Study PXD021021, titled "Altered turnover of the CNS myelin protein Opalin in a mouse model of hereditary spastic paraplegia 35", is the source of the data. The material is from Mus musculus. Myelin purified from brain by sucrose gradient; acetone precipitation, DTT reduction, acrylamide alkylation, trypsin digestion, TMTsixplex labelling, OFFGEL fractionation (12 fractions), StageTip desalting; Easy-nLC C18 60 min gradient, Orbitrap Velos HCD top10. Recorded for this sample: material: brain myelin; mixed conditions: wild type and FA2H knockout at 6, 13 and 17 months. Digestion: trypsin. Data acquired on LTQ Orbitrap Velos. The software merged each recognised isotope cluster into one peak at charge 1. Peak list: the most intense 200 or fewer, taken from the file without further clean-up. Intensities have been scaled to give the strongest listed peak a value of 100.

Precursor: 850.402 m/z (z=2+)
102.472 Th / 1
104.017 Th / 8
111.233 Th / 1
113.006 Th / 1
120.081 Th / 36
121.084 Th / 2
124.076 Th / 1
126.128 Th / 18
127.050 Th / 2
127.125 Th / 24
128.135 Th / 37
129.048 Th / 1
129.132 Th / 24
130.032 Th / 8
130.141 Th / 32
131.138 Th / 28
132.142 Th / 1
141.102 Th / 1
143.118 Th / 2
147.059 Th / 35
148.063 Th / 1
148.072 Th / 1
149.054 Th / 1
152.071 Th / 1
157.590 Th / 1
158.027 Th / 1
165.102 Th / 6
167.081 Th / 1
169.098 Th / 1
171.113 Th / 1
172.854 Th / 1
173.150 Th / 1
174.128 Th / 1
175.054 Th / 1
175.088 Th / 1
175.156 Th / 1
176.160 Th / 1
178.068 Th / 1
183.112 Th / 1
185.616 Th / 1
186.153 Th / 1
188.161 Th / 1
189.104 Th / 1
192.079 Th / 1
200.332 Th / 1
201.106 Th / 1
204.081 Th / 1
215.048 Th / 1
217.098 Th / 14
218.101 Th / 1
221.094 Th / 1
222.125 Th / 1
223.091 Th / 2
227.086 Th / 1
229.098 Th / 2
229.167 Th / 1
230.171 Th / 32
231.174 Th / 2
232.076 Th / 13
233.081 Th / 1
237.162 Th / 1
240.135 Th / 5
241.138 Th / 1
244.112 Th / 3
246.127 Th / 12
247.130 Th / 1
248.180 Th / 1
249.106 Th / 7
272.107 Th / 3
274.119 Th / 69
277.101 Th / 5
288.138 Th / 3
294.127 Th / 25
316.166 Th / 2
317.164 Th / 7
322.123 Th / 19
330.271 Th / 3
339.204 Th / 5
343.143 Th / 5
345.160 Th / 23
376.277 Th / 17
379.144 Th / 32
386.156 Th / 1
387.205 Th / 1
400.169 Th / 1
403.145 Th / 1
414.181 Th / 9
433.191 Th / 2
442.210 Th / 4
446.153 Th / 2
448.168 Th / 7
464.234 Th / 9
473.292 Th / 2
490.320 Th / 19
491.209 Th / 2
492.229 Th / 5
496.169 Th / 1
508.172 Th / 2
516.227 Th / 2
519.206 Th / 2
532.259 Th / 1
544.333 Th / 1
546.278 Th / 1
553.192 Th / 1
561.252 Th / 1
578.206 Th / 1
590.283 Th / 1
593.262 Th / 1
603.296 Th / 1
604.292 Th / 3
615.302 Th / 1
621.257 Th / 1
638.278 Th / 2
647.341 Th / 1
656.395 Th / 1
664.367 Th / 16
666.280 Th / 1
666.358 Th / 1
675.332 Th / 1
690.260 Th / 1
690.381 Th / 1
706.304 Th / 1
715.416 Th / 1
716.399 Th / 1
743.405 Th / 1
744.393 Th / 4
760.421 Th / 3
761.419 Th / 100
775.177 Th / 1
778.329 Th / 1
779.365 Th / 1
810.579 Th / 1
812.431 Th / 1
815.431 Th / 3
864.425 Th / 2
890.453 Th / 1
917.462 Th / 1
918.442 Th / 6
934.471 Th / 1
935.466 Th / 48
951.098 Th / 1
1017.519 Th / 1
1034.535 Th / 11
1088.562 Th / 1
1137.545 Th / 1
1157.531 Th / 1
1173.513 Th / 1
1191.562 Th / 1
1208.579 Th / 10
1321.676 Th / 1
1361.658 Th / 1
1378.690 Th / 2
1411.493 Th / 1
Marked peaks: 376.277 y1 +K[+229.1629] | 490.320 y2 +N | 664.367 y3 +C[+71.0371] | 761.419 y4 +P | 935.466 y5 +C[+71.0371] | 1034.535 y6 +V | 1208.579 y7 +C[+71.0371] | 1321.676 y8 +L | 1378.690 y9 +G | 322.123 b2 +FC[+71.0371] | 379.144 b3 +G | 492.229 b4 +L | 666.280 b5 +C[+71.0371] | 473.292 y2-NH3 | 647.341 y3-NH3 | 743.405 y4-H2O | 744.393 y4-NH3 | 918.442 y5-NH3 | 1191.562 y7-NH3 | 1361.658 y9-NH3 | 294.127 a2 | 464.234 a4 | 638.278 a5 | 143.118 internal-GL-CO | 171.113 internal-GL | 204.081 internal-C[+71.0371]G-CO | 232.076 internal-C[+71.0371]G | 244.112 internal-C[+71.0371]P-CO | 272.107 internal-C[+71.0371]P | 288.138 internal-LC[+71.0371] | 345.160 internal-C[+71.0371]GL | 387.205 internal-LC[+71.0371]V | 446.153 internal-C[+71.0371]PC[+71.0371] | 448.168 internal-C[+71.0371]VC[+71.0371] | 519.206 internal-C[+71.0371]GLC[+71.0371] | 561.252 internal-LC[+71.0371]VC[+71.0371] | 120.081 imm F | 230.171 whole tag | 126.128 reporter | 127.125 reporter | 128.135 reporter | 129.132 reporter | 130.141 reporter | 131.138 reporter | 121.084 imm F M+1 | 132.142 reporter M+1 | 231.174 whole tag M+1 | 233.081 internal-C[+71.0371]G M+1
Candidate: FC[+71.0371]GLC[+71.0371]VC[+71.0371]PC[+71.0371]NK[+229.1629] 99%
Chemical formula: C69[13C]4H119N18[15N]O19S4 | Explained intensity: 69% | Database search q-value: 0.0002 | From protein: Synaptosomal-associated protein 25 (Snap25, P60879) | Protein positions: 84-94 | Organism: Mus musculus